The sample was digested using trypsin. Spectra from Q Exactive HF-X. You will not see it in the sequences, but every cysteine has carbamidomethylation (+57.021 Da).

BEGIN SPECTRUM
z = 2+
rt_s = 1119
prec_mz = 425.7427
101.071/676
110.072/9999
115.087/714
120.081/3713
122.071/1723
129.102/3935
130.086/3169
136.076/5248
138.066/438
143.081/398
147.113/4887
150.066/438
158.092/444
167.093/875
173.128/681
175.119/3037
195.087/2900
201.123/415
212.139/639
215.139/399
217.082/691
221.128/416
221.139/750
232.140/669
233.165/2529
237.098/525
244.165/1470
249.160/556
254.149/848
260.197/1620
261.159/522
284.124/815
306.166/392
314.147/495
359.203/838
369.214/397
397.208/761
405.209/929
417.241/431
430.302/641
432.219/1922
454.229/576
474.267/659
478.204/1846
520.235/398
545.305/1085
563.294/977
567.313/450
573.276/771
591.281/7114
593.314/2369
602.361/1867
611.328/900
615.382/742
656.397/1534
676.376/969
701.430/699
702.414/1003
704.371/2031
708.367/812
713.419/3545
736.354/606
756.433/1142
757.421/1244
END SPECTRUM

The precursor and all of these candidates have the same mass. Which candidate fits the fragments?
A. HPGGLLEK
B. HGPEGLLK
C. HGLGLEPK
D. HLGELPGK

Candidate B.

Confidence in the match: 0.99
Fragment annotation:
H immonium	110.072
y1+	147.113
y1-H2O+	129.102
y7+	713.419
y1-NH3+	130.086
b2+	195.087
b7+	704.371
b5+	478.204
y2+	260.197
y6+	656.397
a7+	676.376
a2+	167.093
internal-GPE	284.124
b6-H2O+	573.276
internal-PEGL	397.208
y4+	430.302